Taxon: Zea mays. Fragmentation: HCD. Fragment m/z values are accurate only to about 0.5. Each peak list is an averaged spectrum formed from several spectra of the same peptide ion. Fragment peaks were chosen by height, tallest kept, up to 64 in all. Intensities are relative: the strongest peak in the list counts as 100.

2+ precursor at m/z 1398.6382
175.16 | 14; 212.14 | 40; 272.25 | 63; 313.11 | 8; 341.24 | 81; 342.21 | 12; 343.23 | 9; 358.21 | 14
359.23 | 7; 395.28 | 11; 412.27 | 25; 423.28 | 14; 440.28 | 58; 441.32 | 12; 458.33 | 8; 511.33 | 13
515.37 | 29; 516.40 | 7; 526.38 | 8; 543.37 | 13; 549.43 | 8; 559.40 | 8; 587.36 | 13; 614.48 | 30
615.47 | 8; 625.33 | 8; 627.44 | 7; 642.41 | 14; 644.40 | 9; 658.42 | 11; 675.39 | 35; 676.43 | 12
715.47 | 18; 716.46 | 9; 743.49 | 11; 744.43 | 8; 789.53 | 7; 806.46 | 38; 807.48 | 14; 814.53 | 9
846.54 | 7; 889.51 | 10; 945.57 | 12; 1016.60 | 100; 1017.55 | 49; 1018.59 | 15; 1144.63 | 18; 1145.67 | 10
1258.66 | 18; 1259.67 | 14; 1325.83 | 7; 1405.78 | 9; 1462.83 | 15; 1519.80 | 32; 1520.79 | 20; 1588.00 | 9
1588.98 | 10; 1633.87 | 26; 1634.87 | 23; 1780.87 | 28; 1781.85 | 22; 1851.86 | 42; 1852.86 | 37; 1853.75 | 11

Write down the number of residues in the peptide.
The peptide has 26 residues.

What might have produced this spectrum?
MAPNEVFGVAFNGGFNQPIMC[+57.0215]GGEPR
How sure: 99%
Alternatives: -

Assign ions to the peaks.
175.16 [a2 or y1] | 272.25 [y2 or a3] | 440.28 [y4-H2O] | 458.33 [y4] | 515.37 [y5] | 516.40 [y5 isotope] | 526.38 [b5-NH3] | 543.37 [b5] | 614.48 [a6] | 625.33 [b6-NH3] | 642.41 [b6] | 658.42 [y6-NH3] | 675.39 [y6] | 676.43 [y6 isotope] | 789.53 [b7] | 806.46 [y7] | 807.48 [y7 isotope] | 846.54 [b8] | 945.57 [b9] | 1016.60 [y9 or b10] | 1144.63 [y10] | 1258.66 [y11] | 1405.78 [y12] | 1462.83 [y13] | 1519.80 [y14] | 1633.87 [y15] | 1780.87 [y16 or b17] | 1851.86 [y17] | 1852.86 [y17 isotope]

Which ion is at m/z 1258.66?
The signal at m/z 1258.66 is annotated y11: the last 11 residues (NQPIMCGGEPR), charge 1+.

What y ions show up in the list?
y4, y5, y6, y7, y10, y11, y12, y13, y14, y15 and y17.

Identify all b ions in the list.
b5, b6, b7, b8 and b9.